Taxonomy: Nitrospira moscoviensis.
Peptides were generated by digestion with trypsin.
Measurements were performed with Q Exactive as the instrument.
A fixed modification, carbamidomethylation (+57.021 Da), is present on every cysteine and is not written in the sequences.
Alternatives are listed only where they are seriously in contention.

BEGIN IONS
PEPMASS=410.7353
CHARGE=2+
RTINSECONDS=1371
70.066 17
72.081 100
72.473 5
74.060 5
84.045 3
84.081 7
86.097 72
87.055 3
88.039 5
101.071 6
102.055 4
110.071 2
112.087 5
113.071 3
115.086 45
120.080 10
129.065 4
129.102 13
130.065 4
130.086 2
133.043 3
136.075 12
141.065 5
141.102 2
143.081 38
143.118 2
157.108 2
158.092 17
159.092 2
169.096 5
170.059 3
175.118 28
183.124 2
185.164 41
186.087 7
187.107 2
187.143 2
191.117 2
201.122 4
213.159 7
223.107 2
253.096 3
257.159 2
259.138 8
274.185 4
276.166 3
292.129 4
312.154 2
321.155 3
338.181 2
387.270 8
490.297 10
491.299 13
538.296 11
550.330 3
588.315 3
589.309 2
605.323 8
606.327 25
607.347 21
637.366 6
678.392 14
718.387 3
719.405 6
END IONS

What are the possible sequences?
AAAGYLVR
Reliability: high, 99%

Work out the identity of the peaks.
175.118 is y1; 274.185 is y2; 387.270 is y3; 550.330 is y4; 607.347 is y5; 678.392 is y6; 143.081 is b2; 157.108 is y1-H2O; 158.092 is y1-NH3; 257.159 is y2-NH3; 115.086 is a2; 101.071 is internal-AG-CO; 129.065 is internal-AG; 185.164 is internal-LV-CO; 213.159 is internal-LV; 292.129 is internal-AGY; 72.081 is Imm-V; 86.097 is Imm-L/I; 112.087 is Imm-R-NH3; 136.075 is Imm-Y

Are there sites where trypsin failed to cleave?
Missed sites: 0.

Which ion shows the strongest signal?
m/z 72.081 = Imm-V; the immonium ion of valine.

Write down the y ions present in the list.
y1, y2, y3, y4, y5 and y6.

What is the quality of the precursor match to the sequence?
From the calculated m/z, 410.7374, an error of -5.2 ppm follows.